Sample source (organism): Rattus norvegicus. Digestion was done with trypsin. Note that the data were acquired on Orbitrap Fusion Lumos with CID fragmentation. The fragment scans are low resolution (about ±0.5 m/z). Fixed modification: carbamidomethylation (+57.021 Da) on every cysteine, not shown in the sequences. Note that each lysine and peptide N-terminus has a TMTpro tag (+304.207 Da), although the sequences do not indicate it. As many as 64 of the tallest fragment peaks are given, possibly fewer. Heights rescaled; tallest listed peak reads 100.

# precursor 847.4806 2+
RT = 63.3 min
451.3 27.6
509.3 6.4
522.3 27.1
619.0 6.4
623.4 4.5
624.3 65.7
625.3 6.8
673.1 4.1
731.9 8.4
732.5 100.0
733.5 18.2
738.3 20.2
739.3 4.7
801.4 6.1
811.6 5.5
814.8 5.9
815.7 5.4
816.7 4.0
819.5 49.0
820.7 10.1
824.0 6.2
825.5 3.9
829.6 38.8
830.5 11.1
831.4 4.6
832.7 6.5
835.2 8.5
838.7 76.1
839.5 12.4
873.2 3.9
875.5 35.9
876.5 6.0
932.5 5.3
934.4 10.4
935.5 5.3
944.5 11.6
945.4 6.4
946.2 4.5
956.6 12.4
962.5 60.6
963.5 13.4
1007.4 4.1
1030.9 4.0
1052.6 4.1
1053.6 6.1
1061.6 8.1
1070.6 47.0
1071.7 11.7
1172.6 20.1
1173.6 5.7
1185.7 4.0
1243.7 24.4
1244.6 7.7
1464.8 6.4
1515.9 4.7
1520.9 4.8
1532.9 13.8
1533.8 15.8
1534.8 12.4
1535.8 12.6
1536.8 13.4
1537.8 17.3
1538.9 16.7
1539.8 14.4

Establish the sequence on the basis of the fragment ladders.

With m/z 847.4806 and charge 2+, the precursor has a neutral mass of 1692.947 Da.

Stepping through the y ions from the C-terminus, beginning from water plus a proton (19.018):
y1 451.3: +432.3 = K(+304.21)
y2 522.3: +71.0 = A
y4 732.5: +210.2 = a gap, perhaps L/I + P
y5 819.5: +87.0 = S
y6 956.6: +137.1 = H
y7 1070.6: +114.0 = N
y8 1185.7: +115.1 = D
Taking the last y ion from MH+ leaves 508.3 = a gap, perhaps F + G, or G + M(+15.99), after taking off the terminal +304.21

b ions, from the N-terminus, starting at a proton (1.007):
b2 509.3: +508.3 = a gap, perhaps F + G, or G + M(+15.99), after taking off the terminal +304.21
b3 624.3: +115.0 = D
b4 738.3: +114.0 = N
b5 875.5: +137.2 = H
b6 962.5: +87.0 = S
b8 1172.6: +210.1 = a gap, perhaps L/I + P
b9 1243.7: +71.1 = A
Beyond the last b ion, up to the whole peptide (MH+, less water): 432.2 = K(+304.21)

These singly charged ions give only part of the sequence: <508.3>DNHS<210.1>AK.

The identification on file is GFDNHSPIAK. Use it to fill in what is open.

508.3: [+304.2071]-GF, 508.297 by calculation
210.1: PI, 210.137 by calculation
Total: 1692.944 Da calculated, 1692.947 Da from the precursor.

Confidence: 99%
Identified fragments:
  451.3 y1
  509.3 b2
  522.3 y2
  624.3 b3
  625.3 b3+i
  732.5 y4
  733.5 y4+i
  738.3 b4
  739.3 b4+i
  801.4 y5-H2O
  819.5 y5
  820.7 y5+i
  838.7 precursor-H2O(2+)
  875.5 b5
  876.5 b5+i
  934.4 a6
  944.5 b6-H2O
  956.6 y6
  962.5 b6
  963.5 b6+i
  1052.6 y7-H2O
  1053.6 y7-NH3
  1070.6 y7
  1071.7 y7+i
  1172.6 b8
  1173.6 b8+i
  1185.7 y8
  1243.7 b9
  1244.6 b9+i